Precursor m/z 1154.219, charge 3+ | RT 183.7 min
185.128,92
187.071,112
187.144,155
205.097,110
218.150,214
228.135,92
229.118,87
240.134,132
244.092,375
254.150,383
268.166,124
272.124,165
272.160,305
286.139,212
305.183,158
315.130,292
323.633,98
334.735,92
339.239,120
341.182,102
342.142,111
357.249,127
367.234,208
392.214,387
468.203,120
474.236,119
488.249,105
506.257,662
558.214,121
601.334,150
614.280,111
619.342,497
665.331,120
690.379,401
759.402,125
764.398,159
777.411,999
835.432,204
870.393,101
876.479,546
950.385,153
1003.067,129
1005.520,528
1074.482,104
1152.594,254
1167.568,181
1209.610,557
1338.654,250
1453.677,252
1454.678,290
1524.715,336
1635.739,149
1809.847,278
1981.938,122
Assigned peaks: 218.150: y2; 305.183: y3; 392.214: y4; 506.257: y5; 690.379: y7; 777.411: y8; 876.479: y9; 1005.520: y10; 1152.594: y11; 1209.610: y12; 1338.654: y13; 1453.677: y14; 1524.715: y15; 1809.847: y18; 272.160: b3; 619.342: b6; 1167.568: b11; 488.249: y5-H2O; 759.402: y8-H2O; 254.150: b3-H2O; 367.234: b4-H2O; 601.334: b6-H2O; 764.398: b7-H2O; 835.432: b8-H2O; 185.128: internal IA; 187.071: internal DA; 205.097: internal GF; 228.135: internal LN; 229.118: internal DI; 244.092: internal NE; 272.124: internal VGD; 286.139: internal DAV; 315.130: internal ANE; 1454.678: y14 isotope
Peptide: VATIFSYAANEAQDAVGDIADEGFEVSALNSSAK - firm
Modifications: none
Molecular formula: C150H230N38O56
Calculated mass: 3459.6318 Da
Share of listed intensity explained: 81%
Bond coverage: 17 of 33
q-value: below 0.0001
Measured neutral mass: 3459.635 Da

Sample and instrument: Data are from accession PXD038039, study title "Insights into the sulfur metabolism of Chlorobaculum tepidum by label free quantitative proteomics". The specimen is from Chlorobaculum tepidum TLS. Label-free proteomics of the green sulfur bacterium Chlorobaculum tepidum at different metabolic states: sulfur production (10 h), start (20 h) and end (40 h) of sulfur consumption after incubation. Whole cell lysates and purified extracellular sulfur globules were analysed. Sample conditions: material: whole cell lysate; time: 40 hours post incubation. Digested with trypsin. The technique used to fragment the peptides was HCD.